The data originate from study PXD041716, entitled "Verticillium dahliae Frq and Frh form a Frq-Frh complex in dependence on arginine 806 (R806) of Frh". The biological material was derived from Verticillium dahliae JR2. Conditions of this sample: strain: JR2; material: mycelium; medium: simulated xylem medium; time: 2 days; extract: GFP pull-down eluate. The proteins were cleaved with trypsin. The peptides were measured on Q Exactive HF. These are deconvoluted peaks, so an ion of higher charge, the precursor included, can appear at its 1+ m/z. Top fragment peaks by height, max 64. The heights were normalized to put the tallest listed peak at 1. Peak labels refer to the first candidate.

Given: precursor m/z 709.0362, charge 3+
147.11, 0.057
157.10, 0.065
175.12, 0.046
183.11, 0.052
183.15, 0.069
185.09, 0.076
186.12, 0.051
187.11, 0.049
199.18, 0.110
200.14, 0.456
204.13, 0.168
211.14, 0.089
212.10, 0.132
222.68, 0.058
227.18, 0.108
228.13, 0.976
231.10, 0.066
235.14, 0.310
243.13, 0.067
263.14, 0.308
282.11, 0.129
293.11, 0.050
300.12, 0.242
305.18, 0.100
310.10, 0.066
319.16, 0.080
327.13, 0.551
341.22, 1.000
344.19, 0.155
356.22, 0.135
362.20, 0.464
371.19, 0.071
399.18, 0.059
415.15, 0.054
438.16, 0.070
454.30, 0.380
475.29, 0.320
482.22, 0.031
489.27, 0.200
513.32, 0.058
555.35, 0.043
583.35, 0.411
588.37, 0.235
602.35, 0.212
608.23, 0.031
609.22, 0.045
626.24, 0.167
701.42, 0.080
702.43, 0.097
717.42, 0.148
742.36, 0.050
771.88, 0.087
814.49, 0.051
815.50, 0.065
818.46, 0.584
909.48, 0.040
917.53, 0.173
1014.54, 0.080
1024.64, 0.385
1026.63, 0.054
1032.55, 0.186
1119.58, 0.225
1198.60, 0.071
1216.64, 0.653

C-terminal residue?
K, that is, lysine.

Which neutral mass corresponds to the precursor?
It is 2124.087 Da, since (m/z − 1.00728) × 3 gives that value.

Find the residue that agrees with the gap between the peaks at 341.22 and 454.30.
The spacing of 113.08 matches leucine or isoleucine (L/I), whose residue mass is 113.08.

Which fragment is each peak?
y(1)	147.11
b(1)	157.10
PS internal	185.09
y(2)-18	186.12
y(2)-17	187.11
LL-28 internal	199.18
a(2)	200.14
y(2)	204.13
PN internal	212.10
LL internal	227.18
b(2)	228.13
TE internal	231.10
LE internal	243.13
DPS-18 internal	282.11
DPS internal	300.12
y(3)	305.18
PND internal	327.13
b(3)	341.22
y(4)-18	344.19
LLE internal	356.22
y(4)	362.20
PSDV internal	399.18
DPSD internal	415.15
b(4)	454.30
y(5)	475.29
a(5)	555.35
b(5)	583.35
y(6)	588.37
PNDPSD internal	626.24
y(7)	717.42
y(15)(2+)	771.88
y(8)	818.46
b(8)	909.48
y(9)	917.53
y(10)-18	1014.54
y(10)	1032.55
y(11)	1119.58
y(12)	1216.64

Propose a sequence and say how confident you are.
(cam)-VALLEPNDPSDVTEIIGTGK - 90%

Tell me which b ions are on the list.
b1, b2, b3, b4, b5 and b8.

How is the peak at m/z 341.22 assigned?
At m/z 341.22 the ion is b(3), which denotes the first 3 residues (VAL), charge 1+.

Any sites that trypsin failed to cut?
Zero missed sites.